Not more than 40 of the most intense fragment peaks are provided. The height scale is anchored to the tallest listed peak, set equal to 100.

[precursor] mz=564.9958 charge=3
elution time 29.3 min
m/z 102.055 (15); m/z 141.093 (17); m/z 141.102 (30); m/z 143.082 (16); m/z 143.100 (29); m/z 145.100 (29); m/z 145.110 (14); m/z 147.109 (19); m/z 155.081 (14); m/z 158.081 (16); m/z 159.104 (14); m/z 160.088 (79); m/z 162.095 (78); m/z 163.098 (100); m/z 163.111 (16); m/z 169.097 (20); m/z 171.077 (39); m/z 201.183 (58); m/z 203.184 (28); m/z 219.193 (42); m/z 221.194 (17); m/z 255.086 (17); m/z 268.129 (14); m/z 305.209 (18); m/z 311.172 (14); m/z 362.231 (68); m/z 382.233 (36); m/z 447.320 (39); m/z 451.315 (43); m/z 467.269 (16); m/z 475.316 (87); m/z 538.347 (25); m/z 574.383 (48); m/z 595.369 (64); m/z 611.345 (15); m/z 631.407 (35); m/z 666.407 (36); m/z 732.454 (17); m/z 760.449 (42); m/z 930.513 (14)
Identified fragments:
451.315  y1 +K[iTRAQ8plex]
538.347  y2 +S
595.369  y3 +G
666.407  y4 +A
382.233  y5++ +P
467.269  y7++ +P[Oxidation]G
362.231  b1 +[iTRAQ8plex]-G
475.316  b2 +L
574.383  b3 +V
631.407  b4 +G
760.449  b5 +E
930.513  b7 +P[Oxidation]G
447.320  a2
732.454  a5
141.102  internal PA-CO
143.082  internal P[Oxidation]G-CO
155.081  internal GP
169.097  internal PA
171.077  internal P[Oxidation]G
268.129  internal P[Oxidation]GP
102.055  immonium E
305.209  cleaved tag
Call: [iTRAQ8plex]-GLVGEP[Oxidation]GPAGSK[iTRAQ8plex]
P(correct): 75%
Could also be: something unlisted (25%)

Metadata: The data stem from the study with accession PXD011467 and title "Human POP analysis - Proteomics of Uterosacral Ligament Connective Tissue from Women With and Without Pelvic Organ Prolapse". Organism(s): Homo sapiens. Digest: trypsin. Instrument used: Q Exactive.